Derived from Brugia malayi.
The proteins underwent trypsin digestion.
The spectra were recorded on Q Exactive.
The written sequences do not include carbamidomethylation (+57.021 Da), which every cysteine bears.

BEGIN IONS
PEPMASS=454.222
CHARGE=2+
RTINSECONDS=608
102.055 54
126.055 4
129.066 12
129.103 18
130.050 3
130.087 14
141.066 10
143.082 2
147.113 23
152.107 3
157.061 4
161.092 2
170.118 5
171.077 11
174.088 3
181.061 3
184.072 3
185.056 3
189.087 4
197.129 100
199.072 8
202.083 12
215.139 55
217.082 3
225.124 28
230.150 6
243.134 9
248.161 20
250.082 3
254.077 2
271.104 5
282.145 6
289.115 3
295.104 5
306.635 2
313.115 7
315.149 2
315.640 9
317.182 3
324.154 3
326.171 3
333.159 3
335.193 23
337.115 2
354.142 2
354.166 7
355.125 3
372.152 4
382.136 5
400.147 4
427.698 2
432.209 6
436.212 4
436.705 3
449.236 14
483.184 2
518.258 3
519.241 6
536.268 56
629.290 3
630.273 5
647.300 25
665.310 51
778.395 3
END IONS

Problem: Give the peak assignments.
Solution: 147.113 -> y(1); 248.161 -> y(2); 335.193 -> y(3); 449.236 -> y(4); 225.124 -> y(4)²⁺; 536.268 -> y(5); 665.310 -> y(6); 333.159 -> y(6)²⁺; 778.395 -> y(7); 243.134 -> b(2); 129.103 -> y(1)-H2O; 130.087 -> y(1)-NH3; 230.150 -> y(2)-H2O; 317.182 -> y(3)-H2O; 432.209 -> y(4)-NH3; 518.258 -> y(5)-H2O; 519.241 -> y(5)-NH3; 647.300 -> y(6)-H2O; 324.154 -> y(6)-H2O²⁺; 354.166 -> b(3)-H2O; 102.055 -> a(1); 215.139 -> a(2); 161.092 -> ST-CO internal; 171.077 -> ST-H2O internal; 174.088 -> SN-CO internal; 184.072 -> SN-H2O internal; 189.087 -> ST internal; 199.072 -> ES-H2O internal; 202.083 -> SN internal; 217.082 -> ES internal; 271.104 -> SNS-H2O internal; 289.115 -> SNS internal

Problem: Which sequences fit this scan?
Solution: ELESNSTK - near certain

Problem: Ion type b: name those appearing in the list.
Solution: b2.